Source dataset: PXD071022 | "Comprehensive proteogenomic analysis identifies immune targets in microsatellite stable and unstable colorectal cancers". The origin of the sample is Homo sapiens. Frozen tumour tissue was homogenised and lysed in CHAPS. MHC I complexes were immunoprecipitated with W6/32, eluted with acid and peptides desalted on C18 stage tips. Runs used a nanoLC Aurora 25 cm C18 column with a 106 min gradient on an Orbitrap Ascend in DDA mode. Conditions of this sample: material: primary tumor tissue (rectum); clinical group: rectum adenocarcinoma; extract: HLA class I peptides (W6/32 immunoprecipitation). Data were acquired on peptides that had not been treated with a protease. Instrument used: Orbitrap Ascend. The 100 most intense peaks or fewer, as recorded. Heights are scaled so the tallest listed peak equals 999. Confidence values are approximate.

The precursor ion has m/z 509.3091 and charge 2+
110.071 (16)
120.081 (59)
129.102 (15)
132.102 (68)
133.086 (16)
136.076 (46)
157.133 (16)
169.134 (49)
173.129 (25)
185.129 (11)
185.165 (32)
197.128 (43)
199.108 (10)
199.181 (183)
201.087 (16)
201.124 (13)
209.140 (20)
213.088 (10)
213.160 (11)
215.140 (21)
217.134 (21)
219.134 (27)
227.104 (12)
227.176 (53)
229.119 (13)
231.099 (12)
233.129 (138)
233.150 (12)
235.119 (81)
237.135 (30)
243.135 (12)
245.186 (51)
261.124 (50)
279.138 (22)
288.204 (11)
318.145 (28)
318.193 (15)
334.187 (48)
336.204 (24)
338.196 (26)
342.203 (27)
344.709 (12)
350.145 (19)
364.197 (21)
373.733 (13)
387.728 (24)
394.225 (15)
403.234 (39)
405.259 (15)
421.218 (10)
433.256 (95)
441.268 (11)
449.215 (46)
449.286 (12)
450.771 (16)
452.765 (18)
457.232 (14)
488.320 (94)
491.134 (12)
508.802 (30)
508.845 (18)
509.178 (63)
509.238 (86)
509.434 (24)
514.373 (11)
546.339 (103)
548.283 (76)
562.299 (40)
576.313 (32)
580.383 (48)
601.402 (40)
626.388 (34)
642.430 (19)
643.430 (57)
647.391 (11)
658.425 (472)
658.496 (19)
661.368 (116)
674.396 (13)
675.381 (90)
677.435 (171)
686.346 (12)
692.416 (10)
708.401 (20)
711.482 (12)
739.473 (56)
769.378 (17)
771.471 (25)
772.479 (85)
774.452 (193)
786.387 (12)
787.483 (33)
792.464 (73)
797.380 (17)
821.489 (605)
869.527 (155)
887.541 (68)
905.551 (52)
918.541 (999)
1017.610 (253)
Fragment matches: y1 132.10 | imm. Y 136.08 | a2 169.13 | internal LS-CO 173.13 | b2 197.13 | internal LS 201.12 | internal PY-CO 233.13 | internal PY 261.12 | y2 288.20 | internal PYG 318.15 | y8-H2O(2+) 450.77 | y4 488.32 | y5 601.40 | y6 658.43 | y7 821.49 | y8 918.54 | precursor 1017.61
Candidate peptides:
1. VPYGLSLRL	99%
Molecular formula: C48H80N12O12 | Theoretical neutral mass: 1016.6019 Da | Matched intensity: 48% | Backbone bonds with an ion: 7 of 8 | Measured neutral mass: 1016.604 Da
Another precursor seems to contribute: ILDPHVVLL (2+, m/z 509.82): b2 227.18 | y2 245.19 | b3 342.20 | b5 576.31 | y5 580.38 | b6 675.38 | y6 677.44 | b7 774.45 | y7 792.46 | b8 887.54 | y8 905.55